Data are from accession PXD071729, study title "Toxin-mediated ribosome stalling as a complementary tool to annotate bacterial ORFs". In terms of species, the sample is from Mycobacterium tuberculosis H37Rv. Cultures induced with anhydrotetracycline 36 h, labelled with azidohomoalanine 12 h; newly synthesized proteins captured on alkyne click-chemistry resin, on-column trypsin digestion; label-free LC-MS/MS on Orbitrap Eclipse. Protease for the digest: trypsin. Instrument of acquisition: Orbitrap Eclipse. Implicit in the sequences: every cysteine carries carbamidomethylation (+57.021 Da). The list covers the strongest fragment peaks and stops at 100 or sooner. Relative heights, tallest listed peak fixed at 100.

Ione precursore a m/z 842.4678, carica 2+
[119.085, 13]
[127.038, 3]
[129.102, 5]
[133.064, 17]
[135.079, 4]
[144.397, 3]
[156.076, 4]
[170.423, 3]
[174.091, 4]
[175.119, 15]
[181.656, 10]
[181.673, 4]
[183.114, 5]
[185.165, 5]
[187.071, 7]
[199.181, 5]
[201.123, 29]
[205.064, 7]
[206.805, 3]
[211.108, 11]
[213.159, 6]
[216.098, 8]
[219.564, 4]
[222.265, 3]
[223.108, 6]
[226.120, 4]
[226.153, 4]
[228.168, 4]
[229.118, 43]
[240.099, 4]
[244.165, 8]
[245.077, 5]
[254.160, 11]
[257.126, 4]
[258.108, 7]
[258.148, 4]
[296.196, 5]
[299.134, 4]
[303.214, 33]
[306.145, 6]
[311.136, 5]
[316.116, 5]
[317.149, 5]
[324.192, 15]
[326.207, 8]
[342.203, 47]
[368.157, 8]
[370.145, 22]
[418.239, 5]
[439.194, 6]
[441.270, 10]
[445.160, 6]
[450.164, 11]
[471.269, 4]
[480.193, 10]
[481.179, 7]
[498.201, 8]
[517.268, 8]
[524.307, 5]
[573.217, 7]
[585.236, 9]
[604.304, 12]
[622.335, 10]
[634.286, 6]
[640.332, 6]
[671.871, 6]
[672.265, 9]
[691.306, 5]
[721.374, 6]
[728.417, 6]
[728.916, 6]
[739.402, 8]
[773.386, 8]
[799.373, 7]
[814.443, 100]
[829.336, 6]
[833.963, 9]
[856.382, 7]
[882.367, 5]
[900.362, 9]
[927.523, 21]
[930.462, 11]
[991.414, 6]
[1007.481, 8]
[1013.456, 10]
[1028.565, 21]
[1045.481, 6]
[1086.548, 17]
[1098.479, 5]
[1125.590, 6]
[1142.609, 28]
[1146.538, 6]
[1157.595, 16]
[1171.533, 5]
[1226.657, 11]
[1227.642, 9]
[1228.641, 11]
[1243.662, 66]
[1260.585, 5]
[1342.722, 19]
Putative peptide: EVIVTNTLPIGEDKR
Certainty: secure, 99%
Matched intensity: 54%
Bond coverage: 11 of 14
Species: Mycobacterium tuberculosis
Measured neutral mass: 1682.921 Da
Order not fixed by the main ion series: E1-V2, P9-I10, G11-E12
Interpreted peaks: y1 (175.119), y2 (303.214), y3 (418.239), y5 (604.304), y7 (814.443), y8 (927.523), y9 (1028.565), y10 (1142.609), y11 (1243.662), y11++ (622.335), y12 (1342.722), y12++ (671.871), y13++ (728.417), b2 (229.118), b3 (342.203), b4 (441.270), y10-NH3 (1125.590), b2-H2O (211.108), b3-H2O (324.192), b5-H2O (524.307), b7-H2O (739.402), a2 (201.123), parent-NH3++ (833.963), internal VI-CO (185.165), internal GE (187.071), internal VI (213.159), internal TN (216.098), internal ED (245.077), internal PIGEDK (640.332), y13++ iso1 (728.916)
Likely also present: ELSQAAGVLNADGVADR/2 at m/z 843.43, with y5 (517.268), y9 (930.462), y11 (1086.548), y12 (1157.595)